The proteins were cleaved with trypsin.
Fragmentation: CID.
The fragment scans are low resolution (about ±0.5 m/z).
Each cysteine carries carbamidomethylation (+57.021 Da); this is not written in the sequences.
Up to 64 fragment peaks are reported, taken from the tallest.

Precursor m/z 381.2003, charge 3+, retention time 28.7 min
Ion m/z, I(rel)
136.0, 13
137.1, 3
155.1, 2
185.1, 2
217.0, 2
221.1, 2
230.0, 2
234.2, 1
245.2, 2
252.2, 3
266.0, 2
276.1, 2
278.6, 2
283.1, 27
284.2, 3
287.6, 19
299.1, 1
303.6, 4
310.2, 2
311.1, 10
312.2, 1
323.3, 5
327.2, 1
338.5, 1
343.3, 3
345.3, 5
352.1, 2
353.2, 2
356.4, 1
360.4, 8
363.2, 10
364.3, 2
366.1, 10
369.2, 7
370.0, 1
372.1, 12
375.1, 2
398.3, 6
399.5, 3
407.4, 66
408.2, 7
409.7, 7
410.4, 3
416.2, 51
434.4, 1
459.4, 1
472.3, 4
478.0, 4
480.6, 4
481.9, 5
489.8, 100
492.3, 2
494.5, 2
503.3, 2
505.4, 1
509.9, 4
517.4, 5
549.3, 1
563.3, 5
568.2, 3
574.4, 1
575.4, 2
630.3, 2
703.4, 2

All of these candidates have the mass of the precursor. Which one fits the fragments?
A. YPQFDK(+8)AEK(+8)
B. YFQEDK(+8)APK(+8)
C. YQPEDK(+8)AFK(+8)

Option B: YFQEDK(+8)APK(+8).

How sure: near certain
Ions assigned:
ion	m/z
y1 +K(+8)	155.1
y2 +P	252.2
y3 +A	323.3
y5 2+ +DK(+8)	287.6
y7 2+ +QE	416.2
y8 2+ +F	489.8
b2 +YF	311.1
b4 +QE	568.2
b6 2+ +DK(+8)	410.4
y7-H2O 2+	407.4
a2	283.1
Imm-Y	136.0